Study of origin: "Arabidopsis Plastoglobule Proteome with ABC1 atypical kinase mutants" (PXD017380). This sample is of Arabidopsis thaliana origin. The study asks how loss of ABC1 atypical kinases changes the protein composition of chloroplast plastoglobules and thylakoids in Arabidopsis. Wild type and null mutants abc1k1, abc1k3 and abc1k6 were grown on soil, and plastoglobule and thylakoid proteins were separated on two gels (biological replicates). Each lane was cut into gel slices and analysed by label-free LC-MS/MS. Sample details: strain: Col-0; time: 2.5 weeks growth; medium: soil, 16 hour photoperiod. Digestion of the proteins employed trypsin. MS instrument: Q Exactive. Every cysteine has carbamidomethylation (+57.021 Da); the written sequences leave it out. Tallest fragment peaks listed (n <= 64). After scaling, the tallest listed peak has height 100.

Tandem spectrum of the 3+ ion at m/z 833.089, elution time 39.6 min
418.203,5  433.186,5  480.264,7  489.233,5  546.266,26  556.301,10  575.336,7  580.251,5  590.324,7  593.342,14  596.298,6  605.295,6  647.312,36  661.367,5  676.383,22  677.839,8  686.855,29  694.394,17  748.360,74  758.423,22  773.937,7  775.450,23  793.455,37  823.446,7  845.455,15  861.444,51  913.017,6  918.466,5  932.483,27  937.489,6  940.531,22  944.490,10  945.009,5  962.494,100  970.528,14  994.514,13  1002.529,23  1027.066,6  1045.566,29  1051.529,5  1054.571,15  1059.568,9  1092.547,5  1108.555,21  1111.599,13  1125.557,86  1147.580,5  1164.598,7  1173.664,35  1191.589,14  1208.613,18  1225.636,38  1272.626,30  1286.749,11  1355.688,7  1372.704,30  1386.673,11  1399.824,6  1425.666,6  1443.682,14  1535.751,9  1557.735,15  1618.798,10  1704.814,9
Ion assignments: y3 +NER at 418.203; y5 +GA at 546.266; y6 +T at 647.312; y7 +T at 748.360; y8 +L at 861.444; y9 +T at 962.494; y10 +Y at 1125.557; y11 +F at 1272.626; y12 +N at 1386.673; y13 +G at 1443.682; y14 +N at 1557.735; y15 +F at 1704.814; b5 at 480.264; b6 +I at 593.342; b7 +T at 694.394; b8 +V at 793.455; b9 +F at 940.531; b10 +N at 1054.571; b11 +G at 1111.599; b11++ at 556.301; b12 +N at 1225.636; b13 +F at 1372.704; b13++ at 686.855; y9-H2O at 944.490; y13-H2O at 1425.666; b6-H2O at 575.336; b7-H2O at 676.383; b8-H2O at 775.450; b12-NH3 at 1208.613; b13-NH3 at 1355.688; b15-H2O at 1618.798; int. FNGN at 433.186
Best hit: HALGTITVFNGNFYTLTTGANER, 99%
Share of listed intensity explained: 69%; Cleavages seen: 15 of 22; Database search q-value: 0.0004; From protein: PsbP-like protein 1, chloroplastic (PPL1, P82538); Species: Arabidopsis thaliana; Precursor neutral mass: 2496.245 Da; Order taken from the database: H1-T5, G19-A20, N21-R23